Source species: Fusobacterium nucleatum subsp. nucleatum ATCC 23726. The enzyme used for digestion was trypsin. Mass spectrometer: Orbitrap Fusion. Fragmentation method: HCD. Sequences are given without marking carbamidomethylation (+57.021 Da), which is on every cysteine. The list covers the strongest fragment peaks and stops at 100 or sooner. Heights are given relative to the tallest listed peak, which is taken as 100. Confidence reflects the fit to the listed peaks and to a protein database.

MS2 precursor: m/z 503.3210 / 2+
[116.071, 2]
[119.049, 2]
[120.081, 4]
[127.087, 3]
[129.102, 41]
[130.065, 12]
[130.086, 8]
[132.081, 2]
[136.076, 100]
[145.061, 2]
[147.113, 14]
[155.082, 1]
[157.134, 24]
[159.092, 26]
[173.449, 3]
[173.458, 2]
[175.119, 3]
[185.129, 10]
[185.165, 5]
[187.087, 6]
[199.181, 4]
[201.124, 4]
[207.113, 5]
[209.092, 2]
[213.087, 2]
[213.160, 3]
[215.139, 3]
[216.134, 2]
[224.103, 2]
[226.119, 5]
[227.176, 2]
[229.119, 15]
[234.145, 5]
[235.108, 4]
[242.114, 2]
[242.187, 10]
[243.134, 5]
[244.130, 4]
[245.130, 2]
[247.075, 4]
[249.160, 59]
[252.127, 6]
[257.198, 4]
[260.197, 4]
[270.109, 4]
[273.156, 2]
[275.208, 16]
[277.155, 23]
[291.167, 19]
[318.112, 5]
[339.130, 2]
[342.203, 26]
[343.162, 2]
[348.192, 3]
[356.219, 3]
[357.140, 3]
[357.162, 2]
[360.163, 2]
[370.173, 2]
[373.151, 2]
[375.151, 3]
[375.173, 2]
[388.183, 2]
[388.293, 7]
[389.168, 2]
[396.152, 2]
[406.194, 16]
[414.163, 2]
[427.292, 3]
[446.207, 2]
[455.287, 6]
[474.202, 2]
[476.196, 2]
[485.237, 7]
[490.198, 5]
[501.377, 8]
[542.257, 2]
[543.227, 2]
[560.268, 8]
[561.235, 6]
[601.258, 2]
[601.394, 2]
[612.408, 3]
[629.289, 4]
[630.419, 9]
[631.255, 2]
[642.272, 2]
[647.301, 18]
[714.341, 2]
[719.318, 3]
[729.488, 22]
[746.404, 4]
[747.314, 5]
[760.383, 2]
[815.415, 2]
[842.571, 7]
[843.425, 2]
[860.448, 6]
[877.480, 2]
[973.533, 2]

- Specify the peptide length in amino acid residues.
  A total of 8 residues.

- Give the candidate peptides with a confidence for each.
  YLVELLKK
Probability: 99%
Close rivals: none

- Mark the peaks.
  {"y1": 147.113, "y2": 275.208, "y3": 388.293, "y4": 501.377, "y5": 630.419, "y6": 729.488, "y7": 842.571, "b2": 277.155, "y1-H2O": 129.102, "y1-NH3": 130.086, "y2-H2O": 257.198, "y5-H2O": 612.408, "a2": 249.160, "internal-LVE": 342.203, "internal-ELL": 356.219, "internal-LVEL": 455.287, "immonium Y": 136.076}

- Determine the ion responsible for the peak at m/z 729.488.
  The peak at m/z 729.488 is the ion y6, which here means the last 6 residues (VELLKK), charge 1+.

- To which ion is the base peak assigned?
  The signal at m/z 136.076 is annotated immonium Y: the immonium ion of tyrosine.